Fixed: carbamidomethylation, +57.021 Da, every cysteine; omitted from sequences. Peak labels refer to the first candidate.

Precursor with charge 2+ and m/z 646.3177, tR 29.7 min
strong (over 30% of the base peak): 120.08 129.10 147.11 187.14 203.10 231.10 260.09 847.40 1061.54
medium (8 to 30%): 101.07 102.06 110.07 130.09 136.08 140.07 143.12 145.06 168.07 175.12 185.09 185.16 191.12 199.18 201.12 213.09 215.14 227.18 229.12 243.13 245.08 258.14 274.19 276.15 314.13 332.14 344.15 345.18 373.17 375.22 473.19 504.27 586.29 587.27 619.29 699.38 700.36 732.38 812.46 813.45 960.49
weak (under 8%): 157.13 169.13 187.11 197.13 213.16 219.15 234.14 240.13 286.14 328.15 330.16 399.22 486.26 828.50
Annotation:
y(1) +K: 147.11
y(2) +E: 276.15
y(3) +V: 375.22
y(4) +E: 504.27
y(5) +N(deam): 619.29
y(6) +L: 732.38
y(7) +D: 847.40
y(8) +I: 960.49
y(9) +T: 1061.54
b(2) +TE: 231.10
b(3) +T: 332.14
y(1)-H2O: 129.10
y(1)-NH3: 130.09
y(2)-H2O: 258.14
y(4)-H2O: 486.26
y(10)-NH3^2: 587.27
b(2)-H2O: 213.09
b(3)-H2O: 314.13
a(2): 203.10
internal TID: 330.16
internal DLN(deam): 344.15
internal DLN(deam)E: 473.19
immonium E: 102.06
Ranked matches:
  TETIDLN(deam)EVEK | very high
Mods: deamidation on N7 | Precursor mass error: +1.4 ppm | Matched intensity: 48% | Source protein: Serine hydroxymethyltransferase (glyA, B5Y8G6) | Location: 149-159 | Neutral mass: 1290.621 Da

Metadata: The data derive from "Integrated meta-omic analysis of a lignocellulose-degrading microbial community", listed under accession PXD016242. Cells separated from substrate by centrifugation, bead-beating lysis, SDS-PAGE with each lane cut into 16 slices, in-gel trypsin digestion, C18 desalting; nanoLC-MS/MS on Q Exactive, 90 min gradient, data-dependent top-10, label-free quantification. Protein cleavage by trypsin. Measured on Q Exactive (HCD).